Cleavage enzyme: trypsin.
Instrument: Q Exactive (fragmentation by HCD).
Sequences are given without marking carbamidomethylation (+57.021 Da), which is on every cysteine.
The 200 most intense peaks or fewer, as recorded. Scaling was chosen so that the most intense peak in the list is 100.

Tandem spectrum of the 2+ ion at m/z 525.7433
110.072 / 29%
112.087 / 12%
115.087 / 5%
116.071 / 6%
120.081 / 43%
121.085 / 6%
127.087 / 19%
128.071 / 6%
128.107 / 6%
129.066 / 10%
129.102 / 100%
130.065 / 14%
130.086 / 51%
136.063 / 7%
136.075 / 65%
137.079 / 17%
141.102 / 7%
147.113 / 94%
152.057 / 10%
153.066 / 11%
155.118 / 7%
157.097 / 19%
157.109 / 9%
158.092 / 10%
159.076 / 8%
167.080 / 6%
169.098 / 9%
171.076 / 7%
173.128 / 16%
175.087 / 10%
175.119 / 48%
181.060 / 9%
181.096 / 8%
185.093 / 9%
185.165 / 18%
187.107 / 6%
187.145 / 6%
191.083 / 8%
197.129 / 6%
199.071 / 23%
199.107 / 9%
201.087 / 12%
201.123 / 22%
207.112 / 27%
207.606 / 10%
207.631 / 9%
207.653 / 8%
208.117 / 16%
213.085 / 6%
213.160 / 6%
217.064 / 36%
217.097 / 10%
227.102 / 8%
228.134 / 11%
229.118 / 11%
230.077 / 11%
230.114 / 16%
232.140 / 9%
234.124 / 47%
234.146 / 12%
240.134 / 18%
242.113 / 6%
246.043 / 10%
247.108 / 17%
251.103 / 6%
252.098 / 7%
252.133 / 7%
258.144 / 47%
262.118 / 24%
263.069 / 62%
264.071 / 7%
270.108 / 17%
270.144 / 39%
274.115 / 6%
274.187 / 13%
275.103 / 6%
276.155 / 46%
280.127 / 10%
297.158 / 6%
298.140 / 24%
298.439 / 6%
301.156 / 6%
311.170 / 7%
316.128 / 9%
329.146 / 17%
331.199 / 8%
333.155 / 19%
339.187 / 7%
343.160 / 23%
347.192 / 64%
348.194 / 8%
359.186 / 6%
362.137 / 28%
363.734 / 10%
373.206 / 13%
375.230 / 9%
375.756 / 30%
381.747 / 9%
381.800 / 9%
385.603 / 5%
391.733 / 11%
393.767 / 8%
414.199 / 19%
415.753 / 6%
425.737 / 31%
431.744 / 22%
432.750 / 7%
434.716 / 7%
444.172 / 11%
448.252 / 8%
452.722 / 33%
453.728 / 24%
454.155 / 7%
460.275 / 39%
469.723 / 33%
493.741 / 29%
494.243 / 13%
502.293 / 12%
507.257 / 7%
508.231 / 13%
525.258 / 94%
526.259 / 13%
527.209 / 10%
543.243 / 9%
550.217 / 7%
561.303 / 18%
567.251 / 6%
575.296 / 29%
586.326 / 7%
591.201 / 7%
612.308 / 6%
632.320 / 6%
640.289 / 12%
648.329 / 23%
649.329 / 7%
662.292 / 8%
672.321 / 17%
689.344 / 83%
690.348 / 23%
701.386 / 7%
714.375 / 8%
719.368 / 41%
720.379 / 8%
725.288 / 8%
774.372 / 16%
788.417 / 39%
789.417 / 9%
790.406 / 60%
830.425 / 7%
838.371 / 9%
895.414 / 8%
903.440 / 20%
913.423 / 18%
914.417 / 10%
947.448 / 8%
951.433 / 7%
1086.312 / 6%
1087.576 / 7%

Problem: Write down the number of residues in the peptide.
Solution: 9 residues long.

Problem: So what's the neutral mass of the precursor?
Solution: Using (m/z − 1.00728) × 2, the mass is 1049.472 Da.

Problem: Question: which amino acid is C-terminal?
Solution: Lysine, K.

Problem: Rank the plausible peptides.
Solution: M(ox)DVNDLAEK - 0.99

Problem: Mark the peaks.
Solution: y1-H2O+ = 129.102; y1+ = 147.113; y6+ = 689.344; y3+ = 347.192; b2+ = 263.069; y1-NH3+ = 130.086; y2-H2O+ = 258.144; y2+ = 276.155; y7+ = 788.417; y4+ = 460.275; parent-CH4SO++ = 493.741; b3+ = 362.137; b3-CH4SO+ = 298.140; y6+ 13C = 690.348; internal NDL = 343.160; b2-CH4SO+ = 199.071; y8+ = 903.440; internal NDLA = 414.199; internal DVN = 329.146; y6-NH3+ = 672.321; parent-CH4SO++ 13C = 494.243; b6-CH4SO+ = 640.289; internal DVND = 444.172; b5-CH4SO+ = 527.209; y7+ 13C = 789.417; y3+ 13C = 348.194; b5+ = 591.201; b2+ 13C = 264.071

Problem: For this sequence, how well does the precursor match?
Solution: m/z (calc) = 525.7422; error = +2.0 ppm.

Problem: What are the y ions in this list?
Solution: y1, y2, y3, y4, y6, y7 and y8.

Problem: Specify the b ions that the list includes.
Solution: b2, b3 and b5.